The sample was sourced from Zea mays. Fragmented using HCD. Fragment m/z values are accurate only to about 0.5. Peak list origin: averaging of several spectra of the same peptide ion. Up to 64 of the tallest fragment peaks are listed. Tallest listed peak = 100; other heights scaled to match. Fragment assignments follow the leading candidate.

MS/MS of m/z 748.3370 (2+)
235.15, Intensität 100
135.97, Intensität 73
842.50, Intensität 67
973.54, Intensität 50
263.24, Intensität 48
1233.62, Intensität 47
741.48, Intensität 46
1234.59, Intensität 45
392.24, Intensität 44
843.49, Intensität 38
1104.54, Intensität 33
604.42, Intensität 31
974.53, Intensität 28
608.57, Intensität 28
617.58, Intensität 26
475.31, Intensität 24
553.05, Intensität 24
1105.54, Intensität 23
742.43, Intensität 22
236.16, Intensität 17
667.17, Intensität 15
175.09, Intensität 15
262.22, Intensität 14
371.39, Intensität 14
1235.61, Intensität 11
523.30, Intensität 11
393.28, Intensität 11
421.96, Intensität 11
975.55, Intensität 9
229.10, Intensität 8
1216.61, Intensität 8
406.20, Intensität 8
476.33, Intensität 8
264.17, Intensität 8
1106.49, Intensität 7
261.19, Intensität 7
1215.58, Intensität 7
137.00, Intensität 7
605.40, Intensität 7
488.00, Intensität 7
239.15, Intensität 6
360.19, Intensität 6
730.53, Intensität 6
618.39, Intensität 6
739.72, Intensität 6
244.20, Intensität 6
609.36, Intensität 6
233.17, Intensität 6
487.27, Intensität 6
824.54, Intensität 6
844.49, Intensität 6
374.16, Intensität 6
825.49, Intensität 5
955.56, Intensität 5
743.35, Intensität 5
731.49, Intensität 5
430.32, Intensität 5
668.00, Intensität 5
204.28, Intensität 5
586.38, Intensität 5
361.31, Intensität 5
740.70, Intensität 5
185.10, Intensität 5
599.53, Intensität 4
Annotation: 175.09 [y1]; 262.22 [y2]; 361.31 [y3]; 475.31 [y4]; 604.42 [y5]; 741.48 [y6]; 371.39 [y6^2+]; 842.50 [y7]; 421.96 [y7^2+]; 973.54 [y8]; 487.27 [y8^2+]; 1104.54 [y9]; 553.05 [y9^2+]; 1233.62 [y10]; 617.58 [y10^2+]; 667.17 [y11^2+]; 263.24 [b2]; 392.24 [b3]; 523.30 [b4]; 244.20 [y2-H2O]; 586.38 [y5-H2O]; 824.54 [y7-H2O]; 955.56 [y8-H2O]; 1215.58 [y10-H2O]; 608.57 [y10-H2O^2+]; 374.16 [b3-H2O]; 235.15 [a2]; 1216.61 [b10-H2O or y10-NH3]; 393.28 [b3 isotope]; 476.33 [y4 isotope]; 605.40 [y5 isotope]; 742.43 [y6 isotope]; 843.49 [y7 isotope]; 974.53 [y8 isotope]; 1105.54 [y9 isotope]
Putative peptide: YVEMMTHENVSR
Confidence: 0.99
Modified residues: none | Molecular formula: C62H98N18O21S2 | Calculated monoisotopic mass: 1494.6595 Da | Cleavages seen: 11 of 11